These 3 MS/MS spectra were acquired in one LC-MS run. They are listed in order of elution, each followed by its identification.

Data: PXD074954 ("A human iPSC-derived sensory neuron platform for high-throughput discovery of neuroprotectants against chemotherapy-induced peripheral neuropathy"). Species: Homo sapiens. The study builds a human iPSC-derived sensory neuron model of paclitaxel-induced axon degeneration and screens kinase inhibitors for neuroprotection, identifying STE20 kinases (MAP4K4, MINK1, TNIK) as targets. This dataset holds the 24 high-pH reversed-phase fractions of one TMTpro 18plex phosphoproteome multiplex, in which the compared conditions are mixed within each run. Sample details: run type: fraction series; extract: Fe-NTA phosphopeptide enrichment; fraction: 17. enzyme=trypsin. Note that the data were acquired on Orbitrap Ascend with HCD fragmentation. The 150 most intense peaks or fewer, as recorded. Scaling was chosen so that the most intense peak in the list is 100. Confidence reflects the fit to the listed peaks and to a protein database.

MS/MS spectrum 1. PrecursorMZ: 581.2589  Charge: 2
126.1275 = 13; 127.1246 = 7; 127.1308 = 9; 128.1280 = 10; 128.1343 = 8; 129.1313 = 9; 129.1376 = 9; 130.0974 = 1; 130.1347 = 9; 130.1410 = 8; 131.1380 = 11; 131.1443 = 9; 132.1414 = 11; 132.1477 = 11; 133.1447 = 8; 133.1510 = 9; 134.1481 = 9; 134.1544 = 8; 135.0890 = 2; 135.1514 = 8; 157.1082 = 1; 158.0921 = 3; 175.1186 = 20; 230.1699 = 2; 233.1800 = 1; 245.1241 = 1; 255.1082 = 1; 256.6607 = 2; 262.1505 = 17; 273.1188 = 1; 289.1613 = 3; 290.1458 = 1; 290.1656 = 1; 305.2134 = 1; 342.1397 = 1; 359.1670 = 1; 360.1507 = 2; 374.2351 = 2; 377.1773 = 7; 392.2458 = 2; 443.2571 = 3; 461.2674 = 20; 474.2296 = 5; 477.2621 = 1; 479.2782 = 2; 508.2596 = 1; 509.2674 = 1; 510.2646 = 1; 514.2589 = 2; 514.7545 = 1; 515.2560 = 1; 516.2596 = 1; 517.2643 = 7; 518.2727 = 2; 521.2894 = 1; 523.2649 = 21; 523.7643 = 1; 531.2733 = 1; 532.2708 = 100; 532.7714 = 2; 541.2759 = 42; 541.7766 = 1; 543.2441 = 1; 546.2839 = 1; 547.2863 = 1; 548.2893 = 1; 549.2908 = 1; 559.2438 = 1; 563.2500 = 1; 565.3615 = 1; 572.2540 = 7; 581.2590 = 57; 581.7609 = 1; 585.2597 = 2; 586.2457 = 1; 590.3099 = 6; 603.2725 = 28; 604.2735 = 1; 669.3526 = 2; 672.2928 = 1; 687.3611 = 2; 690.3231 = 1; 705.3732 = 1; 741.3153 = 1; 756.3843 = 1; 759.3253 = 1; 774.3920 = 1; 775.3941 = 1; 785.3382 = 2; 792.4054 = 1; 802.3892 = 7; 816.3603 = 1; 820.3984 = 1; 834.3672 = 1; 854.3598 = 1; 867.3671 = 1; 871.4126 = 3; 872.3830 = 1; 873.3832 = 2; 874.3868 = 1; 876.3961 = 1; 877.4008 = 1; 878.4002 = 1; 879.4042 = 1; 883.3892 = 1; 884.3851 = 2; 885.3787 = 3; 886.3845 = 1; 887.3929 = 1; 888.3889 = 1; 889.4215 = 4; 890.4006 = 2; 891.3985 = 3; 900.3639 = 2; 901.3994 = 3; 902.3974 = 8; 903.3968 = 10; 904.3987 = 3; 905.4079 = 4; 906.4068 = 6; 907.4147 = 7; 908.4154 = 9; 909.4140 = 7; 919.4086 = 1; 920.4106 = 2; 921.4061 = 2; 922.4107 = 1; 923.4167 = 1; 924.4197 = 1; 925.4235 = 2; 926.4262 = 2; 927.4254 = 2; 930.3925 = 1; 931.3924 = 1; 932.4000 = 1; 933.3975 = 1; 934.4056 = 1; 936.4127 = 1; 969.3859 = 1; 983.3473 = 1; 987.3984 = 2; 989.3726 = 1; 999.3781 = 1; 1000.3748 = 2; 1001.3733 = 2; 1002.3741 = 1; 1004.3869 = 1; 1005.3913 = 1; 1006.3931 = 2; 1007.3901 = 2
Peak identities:
ion	m/z
y1	175.12
y2	290.15
y3	377.18
y5	603.27
b1	392.25
b2	559.24
b4	785.34
b6	987.40
y1-18	157.11
y1-17	158.09
y2-17	273.12
y3-18	359.17
y3-17	360.15
y5-18	585.26
y5-17	586.25
y6-98	672.29
b2-98	461.27
b4-98	687.36
b5-98	774.39
b5-18	854.36
b6-98	889.42
b6-18	969.39
p-98(2+)	532.27
p-18(2+)	572.25
p(2+)	581.26
cleaved tag	305.21
tag reporter	126.13
tag reporter	127.12
tag reporter	127.13
tag reporter	128.13
tag reporter	128.13
tag reporter	129.13
tag reporter	129.14
tag reporter	130.13
tag reporter	130.14
tag reporter	131.14
tag reporter	131.14
tag reporter	132.14
tag reporter	132.15
tag reporter	133.14
tag reporter	133.15
tag reporter	134.15
tag reporter	134.15
tag reporter	135.15
p-98(2+) 13C	532.77
p(2+) 13C	581.76
y5 13C	604.27
Peptide call: (+304.21)-SS(+79.97)PESDR
Match probability: 98%
Species: Homo sapiens

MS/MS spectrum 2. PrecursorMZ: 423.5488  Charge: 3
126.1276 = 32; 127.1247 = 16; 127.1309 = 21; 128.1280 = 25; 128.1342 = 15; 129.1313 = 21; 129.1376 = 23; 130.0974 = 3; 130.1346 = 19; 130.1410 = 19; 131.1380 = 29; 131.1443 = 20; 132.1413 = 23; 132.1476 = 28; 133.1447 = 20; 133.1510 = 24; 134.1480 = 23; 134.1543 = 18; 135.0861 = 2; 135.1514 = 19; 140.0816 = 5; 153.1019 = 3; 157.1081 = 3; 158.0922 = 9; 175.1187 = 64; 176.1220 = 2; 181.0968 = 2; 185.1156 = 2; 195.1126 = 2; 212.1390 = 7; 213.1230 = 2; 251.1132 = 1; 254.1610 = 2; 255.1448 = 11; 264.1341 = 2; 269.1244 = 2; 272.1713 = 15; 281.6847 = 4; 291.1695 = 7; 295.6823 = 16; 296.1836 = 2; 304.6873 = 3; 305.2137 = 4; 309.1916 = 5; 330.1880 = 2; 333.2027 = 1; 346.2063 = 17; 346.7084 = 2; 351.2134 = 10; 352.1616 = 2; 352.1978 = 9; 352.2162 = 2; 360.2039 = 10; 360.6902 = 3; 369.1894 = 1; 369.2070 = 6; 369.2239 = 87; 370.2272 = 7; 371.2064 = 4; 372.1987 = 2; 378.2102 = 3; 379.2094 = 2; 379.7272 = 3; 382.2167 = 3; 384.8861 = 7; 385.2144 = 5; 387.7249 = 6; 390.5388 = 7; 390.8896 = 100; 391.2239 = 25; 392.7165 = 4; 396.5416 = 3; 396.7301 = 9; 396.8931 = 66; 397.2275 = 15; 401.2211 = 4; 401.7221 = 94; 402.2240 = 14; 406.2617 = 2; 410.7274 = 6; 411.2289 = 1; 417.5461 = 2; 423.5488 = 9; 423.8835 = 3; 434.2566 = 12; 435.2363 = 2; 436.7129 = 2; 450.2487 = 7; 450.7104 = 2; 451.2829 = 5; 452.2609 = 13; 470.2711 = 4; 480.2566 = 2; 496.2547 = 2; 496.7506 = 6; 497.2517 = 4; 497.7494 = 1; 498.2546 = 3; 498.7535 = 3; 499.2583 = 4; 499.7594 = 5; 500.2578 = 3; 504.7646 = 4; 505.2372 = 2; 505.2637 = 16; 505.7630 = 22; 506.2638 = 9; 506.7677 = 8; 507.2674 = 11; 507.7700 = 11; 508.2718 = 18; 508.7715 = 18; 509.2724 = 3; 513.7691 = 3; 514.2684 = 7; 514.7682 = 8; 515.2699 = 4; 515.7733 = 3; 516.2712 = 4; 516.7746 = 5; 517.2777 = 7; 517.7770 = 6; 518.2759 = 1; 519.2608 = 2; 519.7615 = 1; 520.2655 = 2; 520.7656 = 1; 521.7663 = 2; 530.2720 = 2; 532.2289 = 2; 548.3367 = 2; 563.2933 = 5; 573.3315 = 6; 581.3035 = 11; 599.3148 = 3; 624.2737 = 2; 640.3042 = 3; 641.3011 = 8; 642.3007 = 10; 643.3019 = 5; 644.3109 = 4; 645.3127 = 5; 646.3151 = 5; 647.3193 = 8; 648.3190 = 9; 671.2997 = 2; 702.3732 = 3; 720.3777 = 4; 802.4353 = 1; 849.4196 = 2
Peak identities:
ion	m/z
y1	175.12
y2	272.17
y3	369.22
y3(2+)	185.12
b1	434.26
b2(2+)	295.68
b3(2+)	360.20
b4(2+)	450.71
y1-18	157.11
y1-17	158.09
y2-18	254.16
y2-17	255.14
y3-18	351.21
y3-17	352.20
y4-98	452.26
y4-18	532.23
y5-98	581.30
y6-98(2+)	369.21
b2-17	573.33
b3-17	702.37
b4-98	802.44
b4-98(2+)	401.72
b5-98(2+)	450.25
a1	406.26
p-98(3+)	390.89
p-18(3+)	417.55
p(3+)	423.55
internal PP	195.11
cleaved tag	305.21
tag reporter	126.13
tag reporter	127.12
tag reporter	127.13
tag reporter	128.13
tag reporter	128.13
tag reporter	129.13
tag reporter	129.14
tag reporter	130.13
tag reporter	130.14
tag reporter	131.14
tag reporter	131.14
tag reporter	132.14
tag reporter	132.15
tag reporter	133.14
tag reporter	133.15
tag reporter	134.15
tag reporter	134.15
tag reporter	135.15
y1 13C	176.12
b2(2+) 13C	296.18
y3-18 13C	352.22
y3 13C	370.23
p-98(3+) 13C	391.22
b4-98(2+) 13C	402.22
p(3+) 13C	423.88
Peptide call: (+304.21)-ERET(+79.97)PPR
Match probability: 99%
Species: Homo sapiens

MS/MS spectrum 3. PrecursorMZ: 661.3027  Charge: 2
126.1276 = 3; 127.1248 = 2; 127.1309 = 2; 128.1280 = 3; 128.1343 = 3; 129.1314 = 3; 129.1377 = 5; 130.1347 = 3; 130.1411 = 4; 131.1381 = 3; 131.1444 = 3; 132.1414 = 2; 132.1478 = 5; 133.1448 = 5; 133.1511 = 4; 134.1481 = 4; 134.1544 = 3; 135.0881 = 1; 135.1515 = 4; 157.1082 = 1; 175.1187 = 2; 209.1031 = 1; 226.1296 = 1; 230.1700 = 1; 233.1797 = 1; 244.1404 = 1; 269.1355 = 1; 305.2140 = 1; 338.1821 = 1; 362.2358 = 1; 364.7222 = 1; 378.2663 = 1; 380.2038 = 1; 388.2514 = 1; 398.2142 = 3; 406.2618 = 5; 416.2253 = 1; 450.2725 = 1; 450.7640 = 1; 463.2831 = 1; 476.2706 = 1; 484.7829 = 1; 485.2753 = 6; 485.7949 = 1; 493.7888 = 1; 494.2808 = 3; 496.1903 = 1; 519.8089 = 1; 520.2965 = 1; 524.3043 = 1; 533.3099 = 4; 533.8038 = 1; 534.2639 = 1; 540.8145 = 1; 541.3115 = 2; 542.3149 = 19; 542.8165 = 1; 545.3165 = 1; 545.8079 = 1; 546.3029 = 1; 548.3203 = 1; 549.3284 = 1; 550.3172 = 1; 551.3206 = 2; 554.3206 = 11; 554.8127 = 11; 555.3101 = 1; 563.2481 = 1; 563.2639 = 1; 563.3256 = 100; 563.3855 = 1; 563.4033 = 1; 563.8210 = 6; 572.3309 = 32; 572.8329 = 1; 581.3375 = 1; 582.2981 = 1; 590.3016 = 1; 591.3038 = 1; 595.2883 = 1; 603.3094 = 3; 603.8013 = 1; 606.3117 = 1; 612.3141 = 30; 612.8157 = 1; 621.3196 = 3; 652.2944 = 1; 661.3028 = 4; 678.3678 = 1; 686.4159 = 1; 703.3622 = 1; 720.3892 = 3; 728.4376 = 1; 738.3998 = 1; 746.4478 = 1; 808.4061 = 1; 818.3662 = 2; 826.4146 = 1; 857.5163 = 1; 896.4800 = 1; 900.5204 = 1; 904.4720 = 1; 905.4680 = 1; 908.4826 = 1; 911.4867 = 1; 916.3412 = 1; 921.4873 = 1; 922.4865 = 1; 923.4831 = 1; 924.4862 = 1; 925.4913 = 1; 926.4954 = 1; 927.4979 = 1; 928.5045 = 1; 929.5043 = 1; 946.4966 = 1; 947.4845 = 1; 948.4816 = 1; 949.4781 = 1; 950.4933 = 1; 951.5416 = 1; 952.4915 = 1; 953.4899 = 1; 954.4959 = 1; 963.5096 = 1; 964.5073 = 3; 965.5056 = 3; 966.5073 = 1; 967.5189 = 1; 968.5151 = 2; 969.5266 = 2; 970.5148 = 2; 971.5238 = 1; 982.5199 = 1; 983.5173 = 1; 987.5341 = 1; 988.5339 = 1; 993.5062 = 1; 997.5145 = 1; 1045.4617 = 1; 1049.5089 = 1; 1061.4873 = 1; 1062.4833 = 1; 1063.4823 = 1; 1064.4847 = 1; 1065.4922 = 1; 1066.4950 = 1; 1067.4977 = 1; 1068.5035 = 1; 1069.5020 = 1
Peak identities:
ion	m/z
y1	175.12
y4	496.19
y5	652.29
y7	916.34
b1	406.26
b4	826.41
b5	923.48
y1-18	157.11
y2-98	244.14
y4-98	398.21
y5-98	554.32
y7-98	818.37
b3-98	572.33
b4-98	728.44
b4-18	808.41
b4-98(2+)	364.72
b7-98	1049.51
a1	378.27
p-98(2+)	612.31
p(2+)	661.30
cleaved tag	305.21
tag reporter	126.13
tag reporter	127.12
tag reporter	127.13
tag reporter	128.13
tag reporter	128.13
tag reporter	129.13
tag reporter	129.14
tag reporter	130.13
tag reporter	130.14
tag reporter	131.14
tag reporter	131.14
tag reporter	132.14
tag reporter	132.15
tag reporter	133.14
tag reporter	133.15
tag reporter	134.15
tag reporter	134.15
tag reporter	135.15
p-98(2+) 13C	612.82
b5 13C	924.49
b5 13C2	925.49
Peptide call: (+304.21)-TPS(+79.97)RPGS(+79.97)R
Match probability: 90%
Alternative assignments: (+304.21)-T(+79.97)PSRPGS(+79.97)R [10%]
Localization is not certain.
Species: Homo sapiens